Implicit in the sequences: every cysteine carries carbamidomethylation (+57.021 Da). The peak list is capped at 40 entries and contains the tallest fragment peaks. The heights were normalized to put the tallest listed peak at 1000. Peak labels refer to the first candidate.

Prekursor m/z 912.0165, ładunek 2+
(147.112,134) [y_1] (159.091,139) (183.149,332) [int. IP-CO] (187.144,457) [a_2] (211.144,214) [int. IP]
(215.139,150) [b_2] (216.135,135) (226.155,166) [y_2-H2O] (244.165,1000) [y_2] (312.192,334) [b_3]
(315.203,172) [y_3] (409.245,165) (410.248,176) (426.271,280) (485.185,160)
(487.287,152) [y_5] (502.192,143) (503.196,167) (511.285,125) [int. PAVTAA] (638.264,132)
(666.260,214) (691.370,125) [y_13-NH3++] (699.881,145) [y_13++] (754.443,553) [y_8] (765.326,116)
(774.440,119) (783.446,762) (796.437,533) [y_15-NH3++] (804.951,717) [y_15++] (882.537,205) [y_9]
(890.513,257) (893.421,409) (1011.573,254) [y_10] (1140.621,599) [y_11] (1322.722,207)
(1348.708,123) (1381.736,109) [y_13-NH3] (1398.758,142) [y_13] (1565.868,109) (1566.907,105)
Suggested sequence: TIPITR[+0.9840]EEKPAVTAAPK
Estimated confidence: 90%
PTMs: citrullination on R6
Molecular formula: C81H139N21O26
Error: -0.9 ppm
Intensity explained: 63%
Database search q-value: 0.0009
From protein: Alpha-crystallin B chain (CRYAB, P02511)
Protein positions: 158-174
Protein's organism: Homo sapiens
Measured neutral mass: 1822.018 Da
Order not fixed by the main ion series: T1-I2, T5-R6, P10-V12, T13-A14

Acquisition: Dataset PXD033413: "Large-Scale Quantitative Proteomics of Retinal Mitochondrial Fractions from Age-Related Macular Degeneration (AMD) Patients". Sample source (organism): Homo sapiens. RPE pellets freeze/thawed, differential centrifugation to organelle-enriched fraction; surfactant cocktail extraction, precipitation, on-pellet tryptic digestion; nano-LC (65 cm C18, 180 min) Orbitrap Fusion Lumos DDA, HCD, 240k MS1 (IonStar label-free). Experimental condition: material: retinal pigment epithelium, organelle-enriched fraction; clinical group: early AMD (Minnesota Grading System stage 2). The peptides come from proteins digested with trypsin. Source instrument: Orbitrap Fusion Lumos.